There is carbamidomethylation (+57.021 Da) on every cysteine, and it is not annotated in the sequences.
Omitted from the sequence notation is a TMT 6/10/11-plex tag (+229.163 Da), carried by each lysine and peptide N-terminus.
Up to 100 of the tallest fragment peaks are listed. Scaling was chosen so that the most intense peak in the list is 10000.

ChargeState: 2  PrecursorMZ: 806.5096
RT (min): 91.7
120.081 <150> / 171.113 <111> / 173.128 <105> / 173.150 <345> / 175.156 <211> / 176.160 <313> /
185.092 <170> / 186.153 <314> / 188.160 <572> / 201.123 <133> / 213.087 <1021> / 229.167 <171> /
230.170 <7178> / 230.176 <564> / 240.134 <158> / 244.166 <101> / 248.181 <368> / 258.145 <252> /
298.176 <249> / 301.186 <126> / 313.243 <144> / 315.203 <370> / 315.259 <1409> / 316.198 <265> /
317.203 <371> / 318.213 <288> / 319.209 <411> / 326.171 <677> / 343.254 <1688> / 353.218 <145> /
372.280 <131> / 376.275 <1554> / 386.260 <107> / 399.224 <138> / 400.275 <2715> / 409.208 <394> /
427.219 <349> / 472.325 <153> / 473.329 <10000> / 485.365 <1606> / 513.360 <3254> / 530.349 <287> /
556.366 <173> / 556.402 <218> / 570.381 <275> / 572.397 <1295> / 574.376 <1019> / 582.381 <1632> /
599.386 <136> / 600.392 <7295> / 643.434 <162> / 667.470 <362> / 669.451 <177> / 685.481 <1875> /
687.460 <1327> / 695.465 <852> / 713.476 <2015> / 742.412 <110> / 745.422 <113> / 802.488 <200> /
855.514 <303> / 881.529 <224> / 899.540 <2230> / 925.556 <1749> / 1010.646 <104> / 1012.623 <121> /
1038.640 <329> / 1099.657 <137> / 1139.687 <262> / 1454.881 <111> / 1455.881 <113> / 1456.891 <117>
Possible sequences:
  LGLSIPDLTPK 99%
Modifications: only the fixed ones | Calculated mass: 1611.0013 Da | Explained intensity: 87% | Backbone bonds with an ion: 10 of 10 | Protein's organism: Mus musculus | Observed mass: 1611.005 Da
Annotated peaks:
ion	m/z
internal GL	171.113
internal LS-CO	173.128
internal PD-CO	185.092
internal LS	201.123
internal PD	213.087
cleaved tag	230.170
internal GLS-H2O	240.134
internal GLS	258.145
internal SIP	298.176
a1	315.259
internal IPD	326.171
b1	343.254
a2	372.280
y1	376.275
b2	400.275
internal PDLT	427.219
y2	473.329
a3	485.365
b3	513.360
y3-H2O	556.366
a4	572.397
y3	574.376
b4-H2O	582.381
b4	600.392
y4-H2O	669.451
a5	685.481
y4	687.460
b5-H2O	695.465
b5	713.476
y5	802.488
y6-H2O	881.529
y6	899.540
b7	925.556
a8	1010.646
y7	1012.623
b8	1038.640
y8	1099.657
b9	1139.687

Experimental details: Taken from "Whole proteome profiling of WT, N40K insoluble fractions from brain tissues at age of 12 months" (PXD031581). The sample was sourced from Mus musculus. The sample: run type: fraction series; material: hippocampus; time: 12 months of age; extract: RIPA-insoluble fraction (8 M urea, 2% SDS); tmt mix: wild type and N40K transgenic; fraction: 32. Digestion enzyme: trypsin. Which instrument and fragmentation? Q Exactive HF and HCD.